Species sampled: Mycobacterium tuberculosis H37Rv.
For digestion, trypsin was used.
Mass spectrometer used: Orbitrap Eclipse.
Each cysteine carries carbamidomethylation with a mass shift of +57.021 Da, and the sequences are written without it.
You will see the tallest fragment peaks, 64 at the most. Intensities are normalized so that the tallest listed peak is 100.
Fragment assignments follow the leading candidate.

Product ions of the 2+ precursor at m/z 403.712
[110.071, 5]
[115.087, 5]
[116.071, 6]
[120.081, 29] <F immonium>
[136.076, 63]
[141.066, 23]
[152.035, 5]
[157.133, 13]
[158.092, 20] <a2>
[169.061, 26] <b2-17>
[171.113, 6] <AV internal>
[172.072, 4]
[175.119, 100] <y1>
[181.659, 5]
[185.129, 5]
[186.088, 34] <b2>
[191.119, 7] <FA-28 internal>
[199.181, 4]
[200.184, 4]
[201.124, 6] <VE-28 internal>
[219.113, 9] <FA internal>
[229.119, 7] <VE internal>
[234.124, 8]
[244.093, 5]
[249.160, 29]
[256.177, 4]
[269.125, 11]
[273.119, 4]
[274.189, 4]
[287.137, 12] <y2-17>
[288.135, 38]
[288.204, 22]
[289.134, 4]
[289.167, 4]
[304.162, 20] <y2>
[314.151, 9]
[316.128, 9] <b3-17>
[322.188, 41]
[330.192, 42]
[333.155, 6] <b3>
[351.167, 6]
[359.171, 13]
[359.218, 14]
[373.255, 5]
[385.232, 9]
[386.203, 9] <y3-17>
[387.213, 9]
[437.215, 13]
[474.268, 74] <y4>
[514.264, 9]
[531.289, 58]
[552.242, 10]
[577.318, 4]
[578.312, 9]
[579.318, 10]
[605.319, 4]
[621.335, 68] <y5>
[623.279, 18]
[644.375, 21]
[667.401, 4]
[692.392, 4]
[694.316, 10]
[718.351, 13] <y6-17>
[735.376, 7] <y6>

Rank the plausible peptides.
  ANFAVER | 98%
Further peaks fit a co-eluting peptide: LAADDFR, 2+, precursor 404.20. Ions: b2 (185.129) | y2 (322.188) | y3 (437.215) | y4 (552.242) | y5 (623.279) | y6 (694.316)